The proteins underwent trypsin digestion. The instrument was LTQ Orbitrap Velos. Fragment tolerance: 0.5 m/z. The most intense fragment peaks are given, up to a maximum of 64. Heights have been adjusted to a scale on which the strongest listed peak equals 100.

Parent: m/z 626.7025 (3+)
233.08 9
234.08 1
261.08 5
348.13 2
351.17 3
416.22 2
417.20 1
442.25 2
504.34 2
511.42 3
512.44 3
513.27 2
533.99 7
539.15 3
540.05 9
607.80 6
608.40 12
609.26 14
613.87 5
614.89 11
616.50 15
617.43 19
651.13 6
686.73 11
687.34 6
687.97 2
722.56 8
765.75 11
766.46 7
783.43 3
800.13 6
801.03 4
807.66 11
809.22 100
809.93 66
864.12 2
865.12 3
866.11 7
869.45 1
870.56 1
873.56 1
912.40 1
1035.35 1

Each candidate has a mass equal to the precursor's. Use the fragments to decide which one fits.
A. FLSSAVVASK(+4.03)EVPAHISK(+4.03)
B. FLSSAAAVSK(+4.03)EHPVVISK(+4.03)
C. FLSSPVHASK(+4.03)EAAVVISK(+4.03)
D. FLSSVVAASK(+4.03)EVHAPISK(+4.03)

Option B.

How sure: 0.99
Peak assignments: a2 (233.08); b2 (261.08); y3 (351.17); y16+++ or b11-NH3++ (540.05); y13++ (686.73); y14++ (722.56); y15++ (765.75); y7 (783.43); y16++ (809.22); y17++ (866.11)